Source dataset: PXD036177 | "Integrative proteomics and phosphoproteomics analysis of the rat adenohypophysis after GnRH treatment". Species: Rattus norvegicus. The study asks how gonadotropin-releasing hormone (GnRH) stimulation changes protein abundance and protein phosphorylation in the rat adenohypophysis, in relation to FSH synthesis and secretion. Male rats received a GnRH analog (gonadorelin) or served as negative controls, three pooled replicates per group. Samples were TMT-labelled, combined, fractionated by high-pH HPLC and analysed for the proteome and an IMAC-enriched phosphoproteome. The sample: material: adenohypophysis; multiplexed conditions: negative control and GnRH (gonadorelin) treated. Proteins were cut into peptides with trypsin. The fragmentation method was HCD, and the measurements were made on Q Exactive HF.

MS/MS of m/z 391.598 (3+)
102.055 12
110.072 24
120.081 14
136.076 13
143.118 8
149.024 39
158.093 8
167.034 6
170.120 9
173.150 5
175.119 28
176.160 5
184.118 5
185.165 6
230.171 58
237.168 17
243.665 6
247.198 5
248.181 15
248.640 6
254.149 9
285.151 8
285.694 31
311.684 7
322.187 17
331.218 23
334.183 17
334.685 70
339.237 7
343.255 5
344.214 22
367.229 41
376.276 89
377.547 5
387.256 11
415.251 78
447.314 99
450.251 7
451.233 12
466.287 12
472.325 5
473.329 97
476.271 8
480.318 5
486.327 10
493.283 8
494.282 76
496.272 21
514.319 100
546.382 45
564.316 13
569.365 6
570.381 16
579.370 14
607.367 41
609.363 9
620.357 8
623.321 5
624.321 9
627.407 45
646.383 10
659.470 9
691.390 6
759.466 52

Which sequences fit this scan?
(tmt)-NAVIVAK(tmt)
Conf.: 0.99

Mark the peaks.
intact tag: 230.171
b1: 344.214
y1: 376.276
a2: 387.256
b2: 415.251
y2: 447.314
a3: 486.327
b3: 514.319
y3: 546.382
b4: 627.407
y4: 659.470

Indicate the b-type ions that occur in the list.
b1, b2, b3 and b4.

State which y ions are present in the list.
y1, y2, y3 and y4.

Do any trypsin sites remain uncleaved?
There are none.